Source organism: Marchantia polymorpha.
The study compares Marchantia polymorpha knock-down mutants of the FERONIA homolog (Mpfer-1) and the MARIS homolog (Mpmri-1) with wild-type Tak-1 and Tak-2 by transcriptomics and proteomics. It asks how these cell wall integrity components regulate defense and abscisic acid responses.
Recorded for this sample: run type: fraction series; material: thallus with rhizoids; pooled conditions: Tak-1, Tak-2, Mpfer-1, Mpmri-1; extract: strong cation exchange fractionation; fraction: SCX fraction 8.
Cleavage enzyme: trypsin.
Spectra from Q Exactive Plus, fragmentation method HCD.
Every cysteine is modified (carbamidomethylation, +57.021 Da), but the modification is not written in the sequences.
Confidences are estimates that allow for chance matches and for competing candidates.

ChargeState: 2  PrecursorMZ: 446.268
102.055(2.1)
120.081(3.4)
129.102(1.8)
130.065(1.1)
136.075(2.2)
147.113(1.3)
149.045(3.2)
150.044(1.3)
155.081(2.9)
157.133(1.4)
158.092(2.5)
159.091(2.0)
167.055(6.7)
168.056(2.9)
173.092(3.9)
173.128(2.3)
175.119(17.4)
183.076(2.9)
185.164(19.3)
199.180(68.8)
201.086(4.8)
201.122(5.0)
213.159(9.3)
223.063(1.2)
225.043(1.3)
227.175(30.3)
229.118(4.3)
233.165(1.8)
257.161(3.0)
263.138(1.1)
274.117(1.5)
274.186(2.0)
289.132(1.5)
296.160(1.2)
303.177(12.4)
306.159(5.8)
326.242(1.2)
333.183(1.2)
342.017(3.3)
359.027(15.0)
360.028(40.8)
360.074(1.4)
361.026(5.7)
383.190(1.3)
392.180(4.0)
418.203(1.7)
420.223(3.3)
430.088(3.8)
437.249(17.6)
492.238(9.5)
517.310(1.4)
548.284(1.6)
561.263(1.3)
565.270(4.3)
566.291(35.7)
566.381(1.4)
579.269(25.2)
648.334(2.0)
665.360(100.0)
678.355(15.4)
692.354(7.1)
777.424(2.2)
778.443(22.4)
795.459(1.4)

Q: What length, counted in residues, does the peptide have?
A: It has 7 residues.

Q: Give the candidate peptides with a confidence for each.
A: LLVEYVR
Assignment confidence: 90%
Alternatives: ILVEYVR (confidence 5%)
The I/L forms fit the peaks equally well.

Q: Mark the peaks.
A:
imm. E: 102.055
imm. Y: 136.075
y1-NH3: 158.092
y1: 175.119
int LV-CO: 185.164
a2: 199.180
int VE-CO: 201.122
int LV: 213.159
b2: 227.175
int VE: 229.118
y2-NH3: 257.161
int YV: 263.138
y2: 274.186
b3: 326.242
y5++: 333.183
int VEY: 392.180
y3-NH3: 420.223
y3: 437.249
y4-H2O: 548.284
y4: 566.291
y5-NH3: 648.334
y5: 665.360
y6: 778.443